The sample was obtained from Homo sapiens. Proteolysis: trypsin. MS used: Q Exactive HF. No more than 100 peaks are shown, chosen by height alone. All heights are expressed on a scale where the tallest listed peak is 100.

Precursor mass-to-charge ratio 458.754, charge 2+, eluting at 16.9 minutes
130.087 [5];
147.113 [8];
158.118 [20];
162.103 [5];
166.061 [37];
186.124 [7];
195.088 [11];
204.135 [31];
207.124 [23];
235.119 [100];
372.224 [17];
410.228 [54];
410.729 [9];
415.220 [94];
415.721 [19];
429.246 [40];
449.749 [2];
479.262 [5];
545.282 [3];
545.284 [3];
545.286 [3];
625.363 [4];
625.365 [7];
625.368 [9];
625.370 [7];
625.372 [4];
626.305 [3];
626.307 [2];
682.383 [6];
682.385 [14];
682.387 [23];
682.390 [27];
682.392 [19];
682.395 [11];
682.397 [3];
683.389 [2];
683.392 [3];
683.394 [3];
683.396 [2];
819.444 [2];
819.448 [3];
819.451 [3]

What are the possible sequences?
PHGPVGPAGK (confidence 99%)

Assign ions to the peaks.
  130.087 y1-NH3
  147.113 y1
  186.124 y2-H2O
  195.088 internal HG
  204.135 y2
  207.124 a2
  235.119 b2
  372.224 y4
  410.228 y9^2+
  410.729 y9^2+ isotope
  429.246 y5
  449.749 p-H2O^2+
  479.262 internal PVGPAG
  545.282 b6
  625.368 y7
  682.387 y8
  819.448 y9

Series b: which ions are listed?
b2 and b6.